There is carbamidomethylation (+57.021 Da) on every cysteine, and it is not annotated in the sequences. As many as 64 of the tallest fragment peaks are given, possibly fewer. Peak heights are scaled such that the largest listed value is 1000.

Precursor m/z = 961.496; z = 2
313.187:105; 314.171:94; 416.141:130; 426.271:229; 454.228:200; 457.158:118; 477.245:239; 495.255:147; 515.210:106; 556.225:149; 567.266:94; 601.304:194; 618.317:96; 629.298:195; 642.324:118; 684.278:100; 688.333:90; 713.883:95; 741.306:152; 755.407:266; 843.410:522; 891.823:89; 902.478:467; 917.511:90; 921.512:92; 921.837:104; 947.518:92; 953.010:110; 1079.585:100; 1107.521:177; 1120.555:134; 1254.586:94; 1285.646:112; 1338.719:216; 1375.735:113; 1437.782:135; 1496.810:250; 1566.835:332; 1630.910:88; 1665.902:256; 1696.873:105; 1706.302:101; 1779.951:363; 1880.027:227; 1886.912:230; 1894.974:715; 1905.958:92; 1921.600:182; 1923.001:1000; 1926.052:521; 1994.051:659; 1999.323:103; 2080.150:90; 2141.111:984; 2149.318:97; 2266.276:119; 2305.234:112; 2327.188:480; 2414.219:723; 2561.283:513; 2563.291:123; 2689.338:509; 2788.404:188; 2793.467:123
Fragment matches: 426.271 b5; 843.410 y7; 1079.585 b10; 1107.521 y9; 1254.586 y10
Best hit: AGLLALEFYTPEAANWR
Confidence: 90%
Mods: none | Monoisotopic mass: 1920.9734 Da | Bond coverage: 4 of 16 | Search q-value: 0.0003 | Species: Mus musculus | Measured neutral mass: 1920.977 Da

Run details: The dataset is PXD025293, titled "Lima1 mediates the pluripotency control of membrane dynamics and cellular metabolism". This one is from Mus musculus. Recorded for this sample: treatment: proximity-dependent biotinylation of Lima1 interactors; extract: anti-biotin antibody enrichment of biotinylated peptides. Proteins were subjected to digestion with trypsin. Acquisition instrument: timsTOF Pro. Note that fragments of known charge are reported as if singly charged.